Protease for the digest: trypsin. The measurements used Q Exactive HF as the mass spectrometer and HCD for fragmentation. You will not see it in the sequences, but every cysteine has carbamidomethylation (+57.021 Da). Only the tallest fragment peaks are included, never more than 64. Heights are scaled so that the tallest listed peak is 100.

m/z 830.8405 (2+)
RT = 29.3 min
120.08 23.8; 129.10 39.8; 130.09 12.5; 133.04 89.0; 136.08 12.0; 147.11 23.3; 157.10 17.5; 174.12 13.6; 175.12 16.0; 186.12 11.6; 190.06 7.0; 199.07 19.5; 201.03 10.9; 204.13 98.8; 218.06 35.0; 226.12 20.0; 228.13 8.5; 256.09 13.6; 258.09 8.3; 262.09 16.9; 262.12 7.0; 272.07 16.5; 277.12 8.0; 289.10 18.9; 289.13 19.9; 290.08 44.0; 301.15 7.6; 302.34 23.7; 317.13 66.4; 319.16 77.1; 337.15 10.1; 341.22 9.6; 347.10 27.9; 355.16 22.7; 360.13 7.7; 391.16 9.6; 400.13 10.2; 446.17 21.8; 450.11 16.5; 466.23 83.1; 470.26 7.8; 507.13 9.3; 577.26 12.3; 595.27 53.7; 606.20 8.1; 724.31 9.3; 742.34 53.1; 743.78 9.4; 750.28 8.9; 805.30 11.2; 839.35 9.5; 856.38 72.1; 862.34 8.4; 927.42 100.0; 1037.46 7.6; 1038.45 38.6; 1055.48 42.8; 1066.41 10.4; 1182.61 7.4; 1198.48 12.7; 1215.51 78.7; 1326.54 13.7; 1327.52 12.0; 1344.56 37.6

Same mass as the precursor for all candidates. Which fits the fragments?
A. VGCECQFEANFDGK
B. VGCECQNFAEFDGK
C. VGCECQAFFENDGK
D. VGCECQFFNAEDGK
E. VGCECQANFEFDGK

The answer is E. Ion types: b and y; matched: 12 for A, 14 for B, 13 for C, 11 for D and 17 for E.

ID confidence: near certain
Fragment assignments:
120.08 → F immonium
129.10 → a2
130.09 → y1-17
133.04 → C(cam) immonium
147.11 → y1
157.10 → b2
186.12 → y2-18
190.06 → internal GC-28
204.13 → y2
218.06 → internal GC
262.09 → internal CE-28
262.12 → internal NF
272.07 → internal CE-18
277.12 → internal FE
289.10 → internal CQ
289.13 → a3
290.08 → internal CE
301.15 → y3-18
317.13 → b3
319.16 → y3
347.10 → internal GCE
360.13 → internal CQA
391.16 → internal NFE
446.17 → b4
466.23 → y4
507.13 → internal GCEC
577.26 → y5-18
595.27 → y5
606.20 → b5
742.34 → y6
743.78 → y12-18^2
805.30 → b7
839.35 → y7-17
856.38 → y7
927.42 → y8
1037.46 → y9-18
1038.45 → y9-17
1055.48 → y9
1066.41 → b9
1198.48 → y10-17
1215.51 → y10
1326.54 → y11-18
1327.52 → y11-17
1344.56 → y11